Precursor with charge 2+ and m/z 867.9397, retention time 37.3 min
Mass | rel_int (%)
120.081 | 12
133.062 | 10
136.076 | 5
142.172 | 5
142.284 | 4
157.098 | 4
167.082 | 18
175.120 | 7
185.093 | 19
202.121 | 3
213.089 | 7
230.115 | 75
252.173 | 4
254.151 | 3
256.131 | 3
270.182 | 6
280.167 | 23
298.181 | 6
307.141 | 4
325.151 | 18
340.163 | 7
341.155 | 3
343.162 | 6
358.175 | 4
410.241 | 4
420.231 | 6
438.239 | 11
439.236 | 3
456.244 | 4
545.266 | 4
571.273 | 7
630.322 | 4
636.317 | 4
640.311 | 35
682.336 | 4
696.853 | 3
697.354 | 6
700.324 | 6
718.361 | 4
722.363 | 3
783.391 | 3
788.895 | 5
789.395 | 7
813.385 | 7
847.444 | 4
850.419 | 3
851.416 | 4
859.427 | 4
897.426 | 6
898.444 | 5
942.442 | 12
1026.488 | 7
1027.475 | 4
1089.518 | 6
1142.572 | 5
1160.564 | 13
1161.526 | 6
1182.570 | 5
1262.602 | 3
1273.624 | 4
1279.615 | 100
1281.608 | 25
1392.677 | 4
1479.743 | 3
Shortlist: {"SAPSIPK[Formyl]ENFSC[Carbamidomethyl]LTR": "90%"}
Modified residues: formylation on K7 and carbamidomethylation on C12
Chemical formula: C74H119N21O25S
Calculated monoisotopic mass: 1733.8407 Da
Precursor error: +13.9 ppm
Share of listed intensity explained: 41%
Cleavages seen: 10 of 14
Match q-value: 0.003
Species: Homo sapiens
Assignments: 175.120 [y1 +R]; 636.317 [y5]; 783.391 [y6 +F]; 897.426 [y7 +N]; 1026.488 [y8 +E]; 1182.570 [y9 +K[Formyl]]; 1279.615 [y10 +P]; 640.311 [y10(2+)]; 1392.677 [y11 +I]; 696.853 [y11(2+)]; 1479.743 [y12 +S]; 788.895 [y13(2+) +P]; 256.131 [b3 +SAP]; 343.162 [b4 +S]; 456.244 [b5 +I]; 1262.602 [y10-NH3]; 325.151 [b4-H2O]; 438.239 [b5-H2O]; 859.427 [precursor-NH3(2+)]; 120.081 [immonium F]; 789.395 [y13(2+) isotope]

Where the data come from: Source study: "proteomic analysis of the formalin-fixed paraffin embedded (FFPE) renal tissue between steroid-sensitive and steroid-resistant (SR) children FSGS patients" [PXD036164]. The sample was obtained from Homo sapiens. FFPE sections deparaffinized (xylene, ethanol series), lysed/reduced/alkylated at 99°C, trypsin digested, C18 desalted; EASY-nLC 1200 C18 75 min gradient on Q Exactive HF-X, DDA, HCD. Proteins were cut into peptides with trypsin. Method used for fragmentation: HCD.